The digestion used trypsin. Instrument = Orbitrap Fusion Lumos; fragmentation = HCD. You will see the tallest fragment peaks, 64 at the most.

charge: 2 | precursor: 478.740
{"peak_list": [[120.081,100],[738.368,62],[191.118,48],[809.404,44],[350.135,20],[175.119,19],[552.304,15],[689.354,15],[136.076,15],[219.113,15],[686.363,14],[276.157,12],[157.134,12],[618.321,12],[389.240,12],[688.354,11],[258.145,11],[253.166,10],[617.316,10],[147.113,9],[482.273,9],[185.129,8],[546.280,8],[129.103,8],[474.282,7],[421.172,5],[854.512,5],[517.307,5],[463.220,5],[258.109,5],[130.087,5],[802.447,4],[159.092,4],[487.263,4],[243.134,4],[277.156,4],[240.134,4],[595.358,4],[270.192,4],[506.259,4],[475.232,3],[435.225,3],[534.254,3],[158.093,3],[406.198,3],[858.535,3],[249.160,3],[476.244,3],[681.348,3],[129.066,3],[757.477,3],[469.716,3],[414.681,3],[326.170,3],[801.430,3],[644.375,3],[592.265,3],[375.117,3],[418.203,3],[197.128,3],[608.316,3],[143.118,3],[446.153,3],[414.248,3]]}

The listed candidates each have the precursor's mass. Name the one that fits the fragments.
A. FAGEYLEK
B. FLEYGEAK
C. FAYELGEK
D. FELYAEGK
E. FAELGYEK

A, peptide FAGEYLEK. b and y ions that find a matching peak: 8 for A, 2 for B, 5 for C, 2 for D and 5 for E.

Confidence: 0.99
Fragment annotation:
120.08 → imm. F
129.07 → internal-AG
129.10 → y1-H2O
130.09 → y1-NH3
136.08 → imm. Y
147.11 → y1
191.12 → a2
219.11 → b2
243.13 → internal-LE
249.16 → internal-YL-CO
258.11 → internal-AGE
258.15 → y2-H2O
276.16 → y2
277.16 → internal-YL
350.14 → internal-GEY
389.24 → y3
406.20 → internal-EYL
421.17 → internal-AGEY
463.22 → internal-GEYL
552.30 → y4
681.35 → y5
738.37 → y6
809.40 → y7